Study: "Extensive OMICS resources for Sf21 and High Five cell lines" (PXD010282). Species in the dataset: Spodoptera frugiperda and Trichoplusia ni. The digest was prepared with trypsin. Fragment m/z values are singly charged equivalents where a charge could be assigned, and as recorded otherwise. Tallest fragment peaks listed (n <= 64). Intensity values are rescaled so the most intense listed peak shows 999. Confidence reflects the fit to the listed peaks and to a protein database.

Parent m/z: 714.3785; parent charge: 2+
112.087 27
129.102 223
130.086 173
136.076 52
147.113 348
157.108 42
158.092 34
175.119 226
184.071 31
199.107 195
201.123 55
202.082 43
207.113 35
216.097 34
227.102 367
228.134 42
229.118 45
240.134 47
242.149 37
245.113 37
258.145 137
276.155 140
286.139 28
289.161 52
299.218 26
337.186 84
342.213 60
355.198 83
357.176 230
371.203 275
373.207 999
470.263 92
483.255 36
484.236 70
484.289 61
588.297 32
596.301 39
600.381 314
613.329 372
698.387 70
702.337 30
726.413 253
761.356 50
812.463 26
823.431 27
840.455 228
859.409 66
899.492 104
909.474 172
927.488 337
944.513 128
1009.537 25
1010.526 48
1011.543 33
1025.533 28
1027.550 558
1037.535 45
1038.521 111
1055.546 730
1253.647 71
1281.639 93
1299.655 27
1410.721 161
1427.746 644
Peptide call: RVDIEINSQPEK, 0.99
Modifications: none | Formula: C60H102N18O22 | Theoretical neutral mass: 1426.7416 Da | Matched intensity: 82% | Order not shown by the fragments: R1-D3
Assigned peaks:
ion	m/z
y1	147.113
y2	276.155
y3	373.207
y5	588.297
y6	702.337
b3	371.203
b4	484.289
b5	613.329
b6	726.413
b7	840.455
b8	927.488
b9	1055.546
b11	1281.639
y1-H2O	129.102
y1-NH3	130.086
y2-H2O	258.145
y3-H2O	355.198
y4-H2O	483.255
y4-NH3	484.236
b5-NH3	596.301
b7-NH3	823.431
b8-H2O	909.474
b9-H2O	1037.535
b9-NH3	1038.521
a7	812.463
a8	899.492
a9	1027.550
a11	1253.647
parent	1427.746
internal NS-H2O	184.071
internal PE-CO	199.107
internal DI-CO	201.123
internal NS	202.082
internal SQ	216.097
internal PE	227.102
internal IN	228.134
internal DI	229.118
internal EIN	357.176
internal IEIN	470.263
immonium R-NH3	112.087